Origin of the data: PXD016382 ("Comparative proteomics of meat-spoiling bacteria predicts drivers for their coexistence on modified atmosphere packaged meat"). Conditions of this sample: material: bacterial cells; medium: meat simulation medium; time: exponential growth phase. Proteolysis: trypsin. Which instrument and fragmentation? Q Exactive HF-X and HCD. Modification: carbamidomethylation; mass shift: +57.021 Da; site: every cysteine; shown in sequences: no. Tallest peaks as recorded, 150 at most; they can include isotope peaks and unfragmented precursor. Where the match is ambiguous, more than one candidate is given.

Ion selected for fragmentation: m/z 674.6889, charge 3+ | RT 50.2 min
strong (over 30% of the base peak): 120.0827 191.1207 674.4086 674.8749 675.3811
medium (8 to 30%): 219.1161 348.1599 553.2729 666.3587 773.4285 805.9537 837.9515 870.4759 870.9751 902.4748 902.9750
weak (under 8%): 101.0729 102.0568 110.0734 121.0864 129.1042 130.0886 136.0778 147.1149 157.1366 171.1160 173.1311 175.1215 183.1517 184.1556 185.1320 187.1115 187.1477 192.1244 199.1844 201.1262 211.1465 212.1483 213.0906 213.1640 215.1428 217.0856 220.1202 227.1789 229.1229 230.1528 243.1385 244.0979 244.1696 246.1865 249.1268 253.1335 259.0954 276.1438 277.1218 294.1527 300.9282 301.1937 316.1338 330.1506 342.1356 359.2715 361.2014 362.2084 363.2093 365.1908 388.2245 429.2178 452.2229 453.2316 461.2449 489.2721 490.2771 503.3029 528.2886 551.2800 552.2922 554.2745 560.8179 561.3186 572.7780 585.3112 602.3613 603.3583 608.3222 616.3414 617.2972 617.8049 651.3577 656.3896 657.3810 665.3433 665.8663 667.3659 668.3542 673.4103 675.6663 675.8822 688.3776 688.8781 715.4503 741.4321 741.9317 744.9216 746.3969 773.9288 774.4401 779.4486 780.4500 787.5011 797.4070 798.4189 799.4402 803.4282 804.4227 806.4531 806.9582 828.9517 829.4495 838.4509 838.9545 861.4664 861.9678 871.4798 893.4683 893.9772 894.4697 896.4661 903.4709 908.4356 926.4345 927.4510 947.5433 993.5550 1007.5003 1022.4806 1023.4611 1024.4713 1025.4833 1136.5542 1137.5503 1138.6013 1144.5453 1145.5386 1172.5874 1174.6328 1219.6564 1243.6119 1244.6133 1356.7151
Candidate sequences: {"AFEEGLRPEDVILTSAM[Oxidation]K": 0.99}
PTMs: oxidation on M17; Elemental formula: C88H144N22O30S; Error: +15.3 ppm; Explained intensity: 51%; Bonds covered: 13 of 17; Stretches of unproven order: A1-F2, R7-D10
Peak labels:
191.12 → a2
120.08 → imm(F)
219.12 → b2
902.47 → y16++
870.48 → y16-CH4SO++
666.36 → y6
902.98 → y16++ iso1
553.27 → y5
837.95 → y15++
870.98 → y16-CH4SO++ iso1
805.95 → y15-CH4SO++
773.43 → y14++
348.16 → b3
838.45 → y15++ iso1
129.10 → y1-H2O
741.43 → y14-CH4SO++
602.36 → y6-CH4SO
147.11 → y1
1144.55 → b10
1243.61 → b11
773.93 → y14++ iso1
294.15 → y2
452.22 → y4
903.47 → y16++ iso2
489.27 → y5-CH4SO
277.12 → int(FE)
806.45 → y15-CH4SO++ iso1
192.12 → a2 iso1
741.93 → y14-CH4SO++ iso1
779.45 → y7
342.14 → int(PED)
102.06 → imm(E)
871.48 → y16-CH4SO++ iso2
893.47 → y16-H2O++
1244.61 → b11 iso1
667.37 → y6 iso1
365.19 → y3
388.22 → y4-CH4SO
554.27 → y5 iso1
249.13 → int(FE-CO)
215.14 → int(LT)
838.95 → y15++ iso2
893.98 → y16-H2O++ iso1
259.10 → int(EE)
1145.54 → b10 iso1
230.15 → y2-CH4SO
715.45 → y7-CH4SO
688.38 → y12++
130.09 → y1-NH3
199.18 → int(IL-CO)
220.12 → b2 iso1
121.09 → imm(F) iso1
780.45 → y7 iso1
330.15 → b3-H2O
213.16 → int(VI)
828.95 → y15-H2O++
688.88 → y12++ iso1
171.12 → int(GL)
572.78 → b10++
227.18 → int(IL)
829.45 → y15-H2O++ iso1
301.19 → y3-CH4SO
744.92 → y13++
276.14 → y2-H2O
187.15 → int(LT-CO)
490.28 → y5-CH4SO iso1
806.96 → y15-CH4SO++ iso2